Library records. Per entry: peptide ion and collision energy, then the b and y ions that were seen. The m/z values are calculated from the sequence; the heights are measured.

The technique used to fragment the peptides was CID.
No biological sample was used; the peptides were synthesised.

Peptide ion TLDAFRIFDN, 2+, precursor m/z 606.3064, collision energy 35
1. 215.139: 19 (b(2))
2. 248.088: 18 (y(2))
3. 330.166: 15 (b(3))
4. 352.690: 1 (b(6) 2+)
5. 395.156: 21 (y(3))
6. 401.203: 9 (b(4))
7. 406.208: 2 (y(6) 2+)
8. 441.727: 3 (y(7) 2+)
9. 482.766: 9 (b(8) 2+)
10. 499.241: 6 (y(8) 2+)
11. 508.240: 17 (y(4))
12. 540.280: 23 (b(9) 2+)
13. 548.271: 13 (b(5))
14. 555.783: 9 (y(9) 2+)
15. 664.341: 26 (y(5))
16. 704.373: 26 (b(6))
17. 811.410: 38 (y(6))
18. 817.457: 45 (b(7))
19. 882.447: 20 (y(7))
20. 964.525: 55 (b(8))
21. 997.474: 100 (y(8))
22. 1079.552: 29 (b(9))

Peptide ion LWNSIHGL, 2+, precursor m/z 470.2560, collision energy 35
1. 189.123: 1 (y(2))
2. 300.171: 56 (b(2))
3. 326.182: 7 (y(3))
4. 376.198: 3 (b(6) 2+)
5. 404.709: 20 (b(7) 2+)
6. 413.714: 14 (y(7) 2+)
7. 414.214: 13 (b(3))
8. 439.266: 9 (y(4))
9. 501.246: 2 (b(4))
10. 526.298: 14 (y(5))
11. 614.330: 2 (b(5))
12. 640.341: 100 (y(6))
13. 751.389: 4 (b(6))
14. 808.410: 4 (b(7))
15. 826.421: 7 (y(7))

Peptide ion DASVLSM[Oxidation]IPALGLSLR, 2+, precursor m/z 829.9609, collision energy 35
1. 274.103: 6 (b(3))
2. 288.203: 14 (y(2))
3. 373.172: 14 (b(4))
4. 375.235: 34 (y(3))
5. 470.303: 9 (y(9) 2+)
6. 486.256: 26 (b(5))
7. 488.319: 14 (y(4))
8. 543.821: 8 (y(10) 2+)
9. 545.341: 82 (y(5))
10. 573.288: 32 (b(6))
11. 587.337: 20 (y(11) 2+)
12. 643.879: 29 (y(12) 2+)
13. 658.425: 43 (y(6))
14. 693.413: 48 (y(13) 2+)
15. 720.323: 45 (b(7))
16. 729.462: 20 (y(7))
17. 736.929: 55 (y(14) 2+)
18. 772.447: 98 (y(15) 2+)
19. 826.515: 5 (y(8))
20. 930.460: 37 (b(9))
21. 939.599: 91 (y(9))
22. 1001.497: 60 (b(10))
23. 1086.634: 52 (y(10))
24. 1114.581: 83 (b(11))
25. 1171.603: 45 (b(12))
26. 1173.666: 100 (y(11))
27. 1284.687: 25 (b(13))
28. 1286.750: 38 (y(12))
29. 1371.719: 8 (b(14))
30. 1385.818: 11 (y(13))
31. 1484.803: 5 (b(15))

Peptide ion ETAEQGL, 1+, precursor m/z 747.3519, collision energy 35
1. 302.135: 4 (b(3))
2. 317.182: 33 (y(3))
3. 431.177: 17 (b(4))
4. 446.225: 16 (y(4))
5. 517.262: 24 (y(5))
6. 559.236: 100 (b(5))
7. 616.257: 51 (b(6))
8. 618.309: 3 (y(6))

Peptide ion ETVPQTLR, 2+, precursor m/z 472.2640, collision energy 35
1. 175.119: 3 (y(1))
2. 231.098: 2 (b(2))
3. 288.203: 4 (y(2))
4. 307.685: 100 (y(5) 2+)
5. 330.166: 4 (b(3))
6. 357.219: 5 (y(6) 2+)
7. 389.251: 10 (y(3))
8. 517.309: 4 (y(4))
9. 614.362: 63 (y(5))
10. 713.430: 4 (y(6))

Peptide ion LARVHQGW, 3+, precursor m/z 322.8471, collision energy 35
1. 185.128: 5 (b(2))
2. 205.097: 26 (y(1))
3. 262.119: 7 (y(2))
4. 289.182: 29 (b(5) 2+)
5. 313.656: 7 (y(5) 2+)
6. 353.211: 33 (b(6) 2+)
7. 381.722: 95 (b(7) 2+)
8. 390.177: 95 (y(3))
9. 391.706: 31 (y(6) 2+)
10. 427.225: 100 (y(7) 2+)
11. 577.357: 7 (b(5))

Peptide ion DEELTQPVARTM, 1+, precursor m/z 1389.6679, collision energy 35
1. 407.207: 1 (y(3))
2. 674.365: 5 (y(6))
3. 802.424: 2 (y(7))
4. 903.472: 3 (y(8))
5. 1016.556: 29 (y(9))
6. 1139.569: 8 (b(10))
7. 1145.598: 31 (y(10))
8. 1240.617: 6 (b(11))
9. 1274.641: 100 (y(11))

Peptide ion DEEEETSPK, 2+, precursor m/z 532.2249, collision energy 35
1. 244.166: 13 (y(2))
2. 245.077: 45 (b(2))
3. 331.198: 35 (y(3))
4. 374.119: 17 (b(3))
5. 410.190: 7 (y(7) 2+)
6. 432.245: 19 (y(4))
7. 474.711: 8 (y(8) 2+)
8. 503.162: 14 (b(4))
9. 561.288: 21 (y(5))
10. 632.205: 9 (b(5))
11. 690.330: 43 (y(6))
12. 733.252: 22 (b(6))
13. 819.373: 100 (y(7))
14. 820.284: 39 (b(7))
15. 917.337: 2 (b(8))

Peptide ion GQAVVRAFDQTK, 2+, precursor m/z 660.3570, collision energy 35
1. 248.160: 5 (y(2))
2. 257.124: 5 (b(3))
3. 356.193: 3 (b(4))
4. 376.219: 23 (y(3))
5. 455.261: 1 (b(5))
6. 472.751: 2 (b(9) 2+)
7. 482.764: 1 (y(8) 2+)
8. 491.246: 8 (y(4))
9. 532.298: 5 (y(9) 2+)
10. 567.817: 11 (y(10) 2+)
11. 587.304: 2 (b(11) 2+)
12. 611.362: 7 (b(6))
13. 631.846: 2 (y(11) 2+)
14. 638.314: 8 (y(5))
15. 682.399: 4 (b(7))
16. 709.352: 6 (y(6))
17. 829.468: 13 (b(8))
18. 865.453: 8 (y(7))
19. 944.495: 100 (b(9))
20. 964.521: 12 (y(8))
21. 1063.589: 5 (y(9))
22. 1072.553: 18 (b(10))
23. 1134.627: 6 (y(10))
24. 1173.601: 14 (b(11))

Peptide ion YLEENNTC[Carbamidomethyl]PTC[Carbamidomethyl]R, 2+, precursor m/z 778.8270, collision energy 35
1. 277.155: 6 (b(2))
2. 335.150: 4 (y(2))
3. 406.197: 6 (b(3))
4. 436.197: 3 (y(3))
5. 511.711: 1 (y(8) 2+)
6. 533.250: 100 (y(4))
7. 535.240: 8 (b(4))
8. 576.232: 2 (y(9) 2+)
9. 640.753: 13 (y(10) 2+)
10. 649.283: 5 (b(5))
11. 693.281: 41 (y(5))
12. 697.295: 4 (y(11) 2+)
13. 763.326: 6 (b(6))
14. 794.328: 21 (y(6))
15. 864.373: 8 (b(7))
16. 908.371: 13 (y(7))
17. 1022.414: 20 (y(8))
18. 1024.404: 20 (b(8))
19. 1151.457: 18 (y(9))
20. 1222.505: 1 (b(10))
21. 1280.499: 12 (y(10))
22. 1382.535: 3 (b(11))

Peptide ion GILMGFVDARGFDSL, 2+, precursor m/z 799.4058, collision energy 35
1. 284.197: 17 (b(3))
2. 334.161: 10 (y(3))
3. 383.198: 2 (y(7) 2+)
4. 415.237: 9 (b(4))
5. 440.712: 2 (y(8) 2+)
6. 472.259: 9 (b(5))
7. 481.229: 3 (y(4))
8. 530.784: 2 (b(10) 2+)
9. 538.251: 13 (y(5))
10. 559.295: 5 (b(11) 2+)
11. 563.780: 3 (y(10) 2+)
12. 592.291: 7 (y(11) 2+)
13. 619.327: 29 (b(6))
14. 632.829: 8 (b(12) 2+)
15. 657.811: 40 (y(12) 2+)
16. 690.342: 57 (b(13) 2+)
17. 694.352: 31 (y(6))
18. 714.353: 64 (y(13) 2+)
19. 718.396: 48 (b(7))
20. 733.858: 86 (b(14) 2+)
21. 765.389: 31 (y(7))
22. 770.895: 18 (y(14) 2+)
23. 833.423: 17 (b(8))
24. 880.416: 100 (y(8))
25. 904.460: 15 (b(9))
26. 979.484: 71 (y(9))
27. 1060.561: 51 (b(10))
28. 1117.582: 11 (b(11))
29. 1126.553: 33 (y(10))
30. 1183.574: 76 (y(11))
31. 1264.651: 42 (b(12))
32. 1314.615: 21 (y(12))
33. 1379.678: 16 (b(13))
34. 1427.699: 2 (y(13))
35. 1466.710: 1 (b(14))

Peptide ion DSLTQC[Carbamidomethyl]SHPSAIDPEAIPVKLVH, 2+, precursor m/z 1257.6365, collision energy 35
1. 496.324: 3 (y(4))
2. 692.445: 23 (y(6))
3. 805.529: 3 (y(7))
4. 876.567: 4 (y(8))
5. 929.378: 21 (b(8))
6. 985.512: 1 (y(18) 2+)
7. 1026.431: 1 (b(9))
8. 1074.026: 3 (b(20) 2+)
9. 1102.662: 100 (y(10))
10. 1113.463: 3 (b(10))
11. 1156.607: 3 (y(21) 2+)
12. 1184.500: 6 (b(11))
13. 1217.689: 7 (y(11))
14. 1297.584: 14 (b(12))
15. 1330.773: 1 (y(12))
16. 1401.810: 1 (y(13))
17. 1412.611: 90 (b(13))
18. 1585.895: 17 (y(15))
19. 1638.706: 3 (b(15))
20. 1709.744: 4 (b(16))
21. 1822.828: 16 (b(17))

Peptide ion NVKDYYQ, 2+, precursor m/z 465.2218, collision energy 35
1. 147.076: 18 (y(1))
2. 214.119: 28 (b(2))
3. 310.140: 10 (y(2))
4. 342.214: 3 (b(3))
5. 392.187: 4 (b(6) 2+)
6. 408.200: 3 (y(6) 2+)
7. 457.241: 11 (b(4))
8. 473.203: 1 (y(3))
9. 588.230: 3 (y(4))
10. 620.304: 10 (b(5))
11. 716.325: 100 (y(5))
12. 783.367: 62 (b(6))
13. 815.393: 2 (y(6))

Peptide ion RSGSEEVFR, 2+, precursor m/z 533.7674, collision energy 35
1. 175.119: 31 (y(1))
2. 244.140: 4 (b(2))
3. 301.162: 2 (b(3))
4. 322.187: 8 (y(2))
5. 323.643: 2 (b(6) 2+)
6. 373.177: 2 (b(7) 2+)
7. 388.194: 5 (b(4))
8. 412.201: 4 (y(7) 2+)
9. 421.256: 74 (y(3))
10. 446.712: 3 (b(8) 2+)
11. 455.717: 3 (y(8) 2+)
12. 517.237: 36 (b(5))
13. 550.298: 46 (y(4))
14. 646.279: 100 (b(6))
15. 679.341: 6 (y(5))
16. 745.348: 73 (b(7))
17. 766.373: 6 (y(6))
18. 823.394: 34 (y(7))
19. 892.416: 72 (b(8))
20. 910.427: 65 (y(8))